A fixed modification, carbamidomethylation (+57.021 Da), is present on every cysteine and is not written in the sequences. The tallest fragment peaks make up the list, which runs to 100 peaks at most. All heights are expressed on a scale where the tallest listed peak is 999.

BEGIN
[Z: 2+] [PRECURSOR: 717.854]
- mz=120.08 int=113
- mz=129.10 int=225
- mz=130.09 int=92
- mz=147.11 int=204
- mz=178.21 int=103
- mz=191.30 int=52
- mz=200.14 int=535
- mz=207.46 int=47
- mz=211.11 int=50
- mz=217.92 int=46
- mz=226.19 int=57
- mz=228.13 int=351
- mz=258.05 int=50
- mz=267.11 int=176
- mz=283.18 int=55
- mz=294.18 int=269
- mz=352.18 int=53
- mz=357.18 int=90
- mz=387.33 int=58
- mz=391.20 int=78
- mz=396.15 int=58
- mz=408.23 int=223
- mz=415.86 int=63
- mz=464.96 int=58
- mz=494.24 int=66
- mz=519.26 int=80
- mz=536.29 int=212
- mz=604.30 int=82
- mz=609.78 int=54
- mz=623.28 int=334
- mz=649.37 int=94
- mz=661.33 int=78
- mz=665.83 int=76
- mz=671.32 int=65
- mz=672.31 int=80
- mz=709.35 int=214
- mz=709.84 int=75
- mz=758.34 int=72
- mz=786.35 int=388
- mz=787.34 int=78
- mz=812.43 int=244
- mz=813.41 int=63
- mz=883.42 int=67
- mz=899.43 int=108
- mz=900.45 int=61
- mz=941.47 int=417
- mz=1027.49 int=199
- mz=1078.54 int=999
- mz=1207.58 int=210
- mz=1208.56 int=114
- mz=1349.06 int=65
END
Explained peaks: 147.11 (y(1)); 294.18 (y(2)); 408.23 (y(3)); 536.29 (y(4)); 649.37 (y(5)); 812.43 (y(6)); 941.47 (y(7)); 1078.54 (y(8)); 1207.58 (y(9)); 604.30 (y(9)++); 228.13 (b(2)); 357.18 (b(3)); 494.24 (b(4)); 623.28 (b(5)); 786.35 (b(6)); 899.43 (b(7)); 1027.49 (b(8)); 129.10 (y(1)-H2O); 130.09 (y(1)-NH3); 391.20 (y(3)-NH3); 519.26 (y(4)-NH3); 211.11 (b(2)-NH3); 200.14 (a(2)); 758.34 (a(6)); 709.35 (p-NH3++); 267.11 (internal EH); 396.15 (internal EHE); 120.08 (immonium F)
Top candidate: NLEHEYIQNFK - 0.99
Modified residues: none
Monoisotopic mass: 1433.6939 Da
Matched intensity: 80%
Backbone bonds with an ion: 9 of 10
Precursor neutral mass: 1433.693 Da
Cleavage: one end was not made by the enzyme
Order not shown by the fragments: N1-L2

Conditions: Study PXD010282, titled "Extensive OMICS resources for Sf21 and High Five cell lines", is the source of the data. Species in the dataset: Spodoptera frugiperda and Trichoplusia ni. Sample details: strain: High Five; material: cells; extract: tryptic peptides, high pH reversed-phase prefractionated; method: MaxQuant Andromeda peak list, HCD FTMS. For digestion, trypsin was used. These are deconvoluted peaks, so an ion of higher charge, the precursor included, can appear at its 1+ m/z.